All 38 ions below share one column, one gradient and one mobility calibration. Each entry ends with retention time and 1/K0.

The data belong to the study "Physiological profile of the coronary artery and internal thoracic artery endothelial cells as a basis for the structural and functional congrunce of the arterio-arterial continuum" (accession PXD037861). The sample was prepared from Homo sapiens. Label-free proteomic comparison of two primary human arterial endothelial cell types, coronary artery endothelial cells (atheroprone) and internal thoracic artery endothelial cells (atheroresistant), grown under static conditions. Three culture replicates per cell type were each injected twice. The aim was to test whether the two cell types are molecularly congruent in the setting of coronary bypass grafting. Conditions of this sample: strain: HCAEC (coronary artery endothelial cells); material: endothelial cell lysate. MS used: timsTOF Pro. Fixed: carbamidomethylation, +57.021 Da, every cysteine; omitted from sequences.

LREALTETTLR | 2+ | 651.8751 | 14.2 min | 0.999
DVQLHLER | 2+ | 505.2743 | 14.3 min | 0.876
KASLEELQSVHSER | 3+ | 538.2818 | 12.1 min | 0.884
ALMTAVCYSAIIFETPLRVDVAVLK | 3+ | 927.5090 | 46.5 min | 1.177
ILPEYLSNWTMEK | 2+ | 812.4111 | 32.7 min | 1.092
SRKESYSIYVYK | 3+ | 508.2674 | 13.6 min | 0.860
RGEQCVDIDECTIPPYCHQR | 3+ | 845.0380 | 17.4 min | 0.989
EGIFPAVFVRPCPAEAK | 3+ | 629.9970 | 30.4 min | 0.941
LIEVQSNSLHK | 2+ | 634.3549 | 12.2 min | 0.979
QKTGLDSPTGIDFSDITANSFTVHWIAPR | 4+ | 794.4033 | 38.1 min | 1.016
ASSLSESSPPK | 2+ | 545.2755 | 8.1 min | 0.876
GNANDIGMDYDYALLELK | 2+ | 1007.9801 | 36.2 min | 1.197
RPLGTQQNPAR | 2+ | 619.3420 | 6.8 min | 0.943
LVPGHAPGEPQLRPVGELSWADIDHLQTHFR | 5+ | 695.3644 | 31.6 min | 0.990
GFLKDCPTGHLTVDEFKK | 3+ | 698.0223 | 19.8 min | 0.947
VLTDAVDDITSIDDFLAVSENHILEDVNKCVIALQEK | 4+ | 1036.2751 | 47.0 min | 1.151
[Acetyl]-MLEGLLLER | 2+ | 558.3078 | 21.0 min | 0.885
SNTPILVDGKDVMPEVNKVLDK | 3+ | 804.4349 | 30.1 min | 1.080
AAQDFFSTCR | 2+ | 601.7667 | 17.9 min | 0.910
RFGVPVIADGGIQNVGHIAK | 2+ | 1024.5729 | 26.0 min | 1.218
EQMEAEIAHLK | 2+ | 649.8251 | 17.3 min | 1.006
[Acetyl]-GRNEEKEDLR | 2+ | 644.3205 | 17.4 min | 0.995
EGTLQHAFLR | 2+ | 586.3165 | 16.1 min | 0.937
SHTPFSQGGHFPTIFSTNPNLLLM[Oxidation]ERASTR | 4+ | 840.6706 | 46.8 min | 1.075
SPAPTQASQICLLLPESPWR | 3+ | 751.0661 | 37.7 min | 1.016
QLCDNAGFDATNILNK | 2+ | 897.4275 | 26.1 min | 1.131
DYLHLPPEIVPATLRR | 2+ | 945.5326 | 31.0 min | 1.193
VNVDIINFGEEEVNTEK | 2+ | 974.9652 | 31.9 min | 1.170
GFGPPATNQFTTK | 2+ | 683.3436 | 19.2 min | 0.999
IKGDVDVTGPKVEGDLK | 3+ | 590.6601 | 16.3 min | 0.936
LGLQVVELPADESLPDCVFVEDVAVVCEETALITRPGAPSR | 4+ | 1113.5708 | 46.8 min | 1.242
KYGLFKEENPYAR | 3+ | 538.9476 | 15.7 min | 0.890
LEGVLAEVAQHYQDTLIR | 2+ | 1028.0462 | 36.6 min | 1.275
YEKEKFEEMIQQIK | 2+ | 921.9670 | 24.1 min | 1.175
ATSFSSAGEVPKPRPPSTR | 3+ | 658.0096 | 13.8 min | 0.944
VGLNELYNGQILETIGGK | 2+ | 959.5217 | 36.1 min | 1.183
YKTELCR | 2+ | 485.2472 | 7.8 min | 0.854
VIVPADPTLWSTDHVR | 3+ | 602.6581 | 27.0 min | 0.933